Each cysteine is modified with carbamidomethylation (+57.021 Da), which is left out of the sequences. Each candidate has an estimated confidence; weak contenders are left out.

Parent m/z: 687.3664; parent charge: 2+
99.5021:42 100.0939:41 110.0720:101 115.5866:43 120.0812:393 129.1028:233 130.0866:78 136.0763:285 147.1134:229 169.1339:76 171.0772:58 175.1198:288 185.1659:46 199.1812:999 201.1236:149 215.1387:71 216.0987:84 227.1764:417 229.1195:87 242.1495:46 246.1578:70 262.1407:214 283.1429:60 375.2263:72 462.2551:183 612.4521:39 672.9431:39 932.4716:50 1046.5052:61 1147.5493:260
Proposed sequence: LLTNDQNLSLDK
ID confidence: secure, 99%
PTMs: none | Elemental formula: C58H100N16O22 | Calculated mass: 1372.7198 Da | Backbone bonds with an ion: 7 of 11 | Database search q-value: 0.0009 | Source protein: C2 domain-containing protein (SMACR_00609, A0A8S8ZMY6) | Taxon: Sordaria macrospora
Explained peaks:
  129.1028 y1-18
  130.0866 y1-17
  147.1134 y1
  199.1812 a2
  201.1236 internal LS
  215.1387 internal LT
  216.0987 internal TN
  227.1764 b2
  229.1195 internal LD
  262.1407 y2
  375.2263 y3
  462.2551 y4
  932.4716 y8
  1046.5052 y9
  1147.5493 y10

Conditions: This sample is of Sordaria macrospora origin. Digestion enzyme: trypsin. The mass spectrometer was Q Exactive HF. Processing: isotope clusters collapsed and converted to charge 1; other peaks left as measured.